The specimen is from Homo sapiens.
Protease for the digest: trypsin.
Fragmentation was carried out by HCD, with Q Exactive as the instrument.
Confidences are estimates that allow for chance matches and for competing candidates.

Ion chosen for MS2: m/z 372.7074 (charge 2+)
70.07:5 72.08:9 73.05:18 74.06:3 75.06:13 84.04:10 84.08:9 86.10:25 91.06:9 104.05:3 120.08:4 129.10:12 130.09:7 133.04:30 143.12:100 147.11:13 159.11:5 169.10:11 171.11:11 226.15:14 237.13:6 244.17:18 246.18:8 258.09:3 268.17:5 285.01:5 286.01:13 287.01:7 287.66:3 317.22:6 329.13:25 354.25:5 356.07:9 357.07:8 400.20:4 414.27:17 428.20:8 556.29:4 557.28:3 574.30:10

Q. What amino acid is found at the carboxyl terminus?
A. The residue is lysine (K).

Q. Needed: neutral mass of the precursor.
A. From (m/z − 1.00728) × 2 we get 743.400 Da.

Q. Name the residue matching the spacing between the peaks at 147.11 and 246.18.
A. For a gap of 99.07, the match is valine (V), with residue mass 99.07.

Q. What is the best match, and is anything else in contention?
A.
1) GIC[Carbamidomethyl]PAVK | 0.98

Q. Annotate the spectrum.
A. y1 (147.11), y2 (246.18), y3 (317.22), y4 (414.27), y5 (574.30), y5(2+) (287.66), b2 (171.11), b4 (428.20), y1-18 (129.10), y1-17 (130.09), y5-17 (557.28), a2 (143.12), internal PA (169.10), internal C[Carbamidomethyl]P (258.09), internal PAV (268.17), internal C[Carbamidomethyl]PA (329.13), imm(P) (70.07), imm(V) (72.08), imm(K-17) (84.08), imm(L/I) (86.10), imm(C(cam)) (133.04)